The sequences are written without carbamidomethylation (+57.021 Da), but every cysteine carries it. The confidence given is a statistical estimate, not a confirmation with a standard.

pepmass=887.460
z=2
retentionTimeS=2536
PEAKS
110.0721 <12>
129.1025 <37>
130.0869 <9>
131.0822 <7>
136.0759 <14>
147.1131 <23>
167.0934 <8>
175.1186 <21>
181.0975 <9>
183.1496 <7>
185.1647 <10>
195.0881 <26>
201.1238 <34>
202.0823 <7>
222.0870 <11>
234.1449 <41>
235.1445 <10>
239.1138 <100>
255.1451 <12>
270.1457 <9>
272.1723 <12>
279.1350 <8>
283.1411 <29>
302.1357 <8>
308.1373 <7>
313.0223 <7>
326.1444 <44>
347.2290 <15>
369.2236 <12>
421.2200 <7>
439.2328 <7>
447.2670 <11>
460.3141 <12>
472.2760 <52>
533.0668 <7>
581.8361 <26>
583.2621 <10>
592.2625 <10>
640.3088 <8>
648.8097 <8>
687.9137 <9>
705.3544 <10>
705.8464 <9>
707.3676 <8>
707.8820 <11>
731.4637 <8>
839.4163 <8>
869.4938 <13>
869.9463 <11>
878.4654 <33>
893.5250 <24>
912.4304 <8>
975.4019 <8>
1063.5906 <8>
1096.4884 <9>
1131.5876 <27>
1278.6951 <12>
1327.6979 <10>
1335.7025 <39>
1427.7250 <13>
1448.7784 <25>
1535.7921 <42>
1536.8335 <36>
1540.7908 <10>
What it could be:
1) THSLGGGTGSGMGTLLLSK 50%
2) THSLGGGTGSGMGTLLISK 50%
Measured neutral mass: 1772.905 Da
Peaks accounted for (first sequence): y1 147.11, y2 234.14, y3 347.23, y4 460.31, y7 731.46, y11 1063.59, y14 1278.70, y15 1335.70, y16 1448.78, y17 1535.79, b2 239.11, b3 326.14, b4 439.23, b11 912.43, b17 1540.79, y1-18 129.10, y1-17 130.09, b3-18 308.14, b4-18 421.22, b14-18^2 592.26, b15-18^2 648.81, b16-18^2 705.35, prec-18^2 878.47, SL internal 201.12, GSG internal 202.08, imm(H) 110.07

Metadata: The sample was prepared from Homo sapiens. Fragmentation | HCD.